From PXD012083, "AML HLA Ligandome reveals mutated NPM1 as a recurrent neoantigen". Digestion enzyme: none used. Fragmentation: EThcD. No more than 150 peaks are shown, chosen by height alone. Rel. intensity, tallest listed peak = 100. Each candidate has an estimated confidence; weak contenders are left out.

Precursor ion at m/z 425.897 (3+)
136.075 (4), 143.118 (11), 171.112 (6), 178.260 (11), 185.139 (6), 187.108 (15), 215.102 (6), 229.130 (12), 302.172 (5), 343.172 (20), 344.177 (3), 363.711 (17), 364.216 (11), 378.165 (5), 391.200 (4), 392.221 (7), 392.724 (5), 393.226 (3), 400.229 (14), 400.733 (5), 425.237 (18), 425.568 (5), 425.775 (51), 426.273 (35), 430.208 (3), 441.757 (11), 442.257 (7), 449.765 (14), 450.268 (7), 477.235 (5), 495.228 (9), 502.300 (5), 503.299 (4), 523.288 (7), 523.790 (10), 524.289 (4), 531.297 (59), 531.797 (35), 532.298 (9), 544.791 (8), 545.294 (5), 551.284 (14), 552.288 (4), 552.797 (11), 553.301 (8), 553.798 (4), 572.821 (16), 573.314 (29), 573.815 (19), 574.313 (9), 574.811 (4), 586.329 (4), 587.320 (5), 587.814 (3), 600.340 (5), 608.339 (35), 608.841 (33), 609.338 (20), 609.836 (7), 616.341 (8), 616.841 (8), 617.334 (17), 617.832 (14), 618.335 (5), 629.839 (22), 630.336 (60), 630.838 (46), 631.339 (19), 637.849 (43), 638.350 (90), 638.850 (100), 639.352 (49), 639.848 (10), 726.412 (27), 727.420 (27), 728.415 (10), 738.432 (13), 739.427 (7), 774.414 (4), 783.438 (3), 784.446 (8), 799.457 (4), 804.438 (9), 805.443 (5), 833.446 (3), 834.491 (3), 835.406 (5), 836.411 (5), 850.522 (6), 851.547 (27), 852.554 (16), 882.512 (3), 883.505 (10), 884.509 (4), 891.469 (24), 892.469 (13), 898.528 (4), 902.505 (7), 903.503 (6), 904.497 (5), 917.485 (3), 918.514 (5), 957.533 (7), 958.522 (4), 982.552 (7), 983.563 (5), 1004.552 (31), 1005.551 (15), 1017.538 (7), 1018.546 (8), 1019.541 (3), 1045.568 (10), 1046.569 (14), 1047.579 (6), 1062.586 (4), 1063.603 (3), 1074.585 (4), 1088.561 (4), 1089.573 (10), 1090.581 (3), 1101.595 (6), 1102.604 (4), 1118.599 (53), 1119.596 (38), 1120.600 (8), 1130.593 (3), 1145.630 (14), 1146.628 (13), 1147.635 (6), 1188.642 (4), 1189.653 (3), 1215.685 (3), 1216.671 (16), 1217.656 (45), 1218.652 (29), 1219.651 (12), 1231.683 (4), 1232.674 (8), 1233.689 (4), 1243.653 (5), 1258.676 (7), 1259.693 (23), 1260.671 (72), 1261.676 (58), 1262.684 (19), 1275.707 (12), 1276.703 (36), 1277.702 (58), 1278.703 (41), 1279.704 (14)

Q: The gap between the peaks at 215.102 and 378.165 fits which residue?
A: The separation is 163.063, consistent with tyrosine (Y) at residue mass 163.063.

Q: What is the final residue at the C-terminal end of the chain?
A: Arginine (R).

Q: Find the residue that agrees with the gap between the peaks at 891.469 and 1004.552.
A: The difference is 113.083, which corresponds to leucine or isoleucine (L/I), residue mass 113.084.

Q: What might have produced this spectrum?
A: DVYVGRPSLNR (99%)

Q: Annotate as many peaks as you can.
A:
- y5, 586.329
- y7 +GR, 799.457
- y7++, 400.229
- y8 +V, 898.528
- y8++, 449.765
- y9++ +Y, 531.297
- z6, 726.412
- z6++, 363.711
- z7 +G, 783.438
- z7++, 392.221
- z8 +V, 882.512
- z8++, 441.757
- z9 +Y, 1045.568
- z9++, 523.288
- z10++ +V, 572.821
- b2 +DV, 215.102
- b3 +Y, 378.165
- b4 +V, 477.235
- c5, 551.284
- c7 +RP, 804.438
- c8 +S, 891.469
- c9 +L, 1004.552
- c10 +N, 1118.599
- z6+H, 727.420
- z7+H, 784.446
- z9+H, 1046.569
- a2, 187.108
- imm(Y), 136.075
- z6++ isotope, 364.216
- z7++ isotope, 392.724
- z7++ 2nd isotope, 393.226
- y7++ isotope, 400.733
- z8++ isotope, 442.257
- y8++ isotope, 450.268
- y9++ isotope, 531.797
- y9++ 2nd isotope, 532.298
- c5 isotope, 552.288
- c7 isotope, 805.443
- c8 isotope, 892.469
- c9 isotope, 1005.551
- z9+H isotope, 1047.579
- c10 isotope, 1119.596
- c10 2nd isotope, 1120.600